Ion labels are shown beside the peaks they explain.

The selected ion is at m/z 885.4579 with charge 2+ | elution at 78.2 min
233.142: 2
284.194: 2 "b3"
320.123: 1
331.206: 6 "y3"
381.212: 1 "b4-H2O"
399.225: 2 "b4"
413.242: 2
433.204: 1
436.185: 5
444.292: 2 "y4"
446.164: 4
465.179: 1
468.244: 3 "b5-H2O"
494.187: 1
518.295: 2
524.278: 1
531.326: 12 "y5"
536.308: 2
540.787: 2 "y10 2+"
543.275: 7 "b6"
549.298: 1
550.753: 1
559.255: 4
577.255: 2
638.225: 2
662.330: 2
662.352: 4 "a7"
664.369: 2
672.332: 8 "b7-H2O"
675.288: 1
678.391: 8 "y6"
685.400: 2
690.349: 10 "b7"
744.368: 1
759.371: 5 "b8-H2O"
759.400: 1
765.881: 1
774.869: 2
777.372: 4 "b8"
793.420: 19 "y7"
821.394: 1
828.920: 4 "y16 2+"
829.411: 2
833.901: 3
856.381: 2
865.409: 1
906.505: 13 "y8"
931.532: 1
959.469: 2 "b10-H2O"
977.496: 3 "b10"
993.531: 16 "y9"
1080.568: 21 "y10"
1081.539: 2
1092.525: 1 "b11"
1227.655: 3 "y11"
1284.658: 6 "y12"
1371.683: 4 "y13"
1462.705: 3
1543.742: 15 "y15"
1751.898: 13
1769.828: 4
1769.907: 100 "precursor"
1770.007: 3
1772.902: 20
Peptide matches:
1) LLGDSGFSSIDFSLVGR - 0.99
Modifications: none | Chemical formula: C79H124N20O26 | Calculated mass: 1768.8996 Da | Precursor mass error: +1.0 ppm | Bond coverage: 14 of 16 | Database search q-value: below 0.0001 | Protein's organism: Flavobacterium johnsoniae | Precursor neutral mass: 1768.901 Da | Order not shown by the fragments: V15-R17

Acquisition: organism=Flavobacterium johnsoniae. Experimental condition: medium: CYE medium. Cleavage enzyme: trypsin. The mass spectrometer was timsTOF Pro.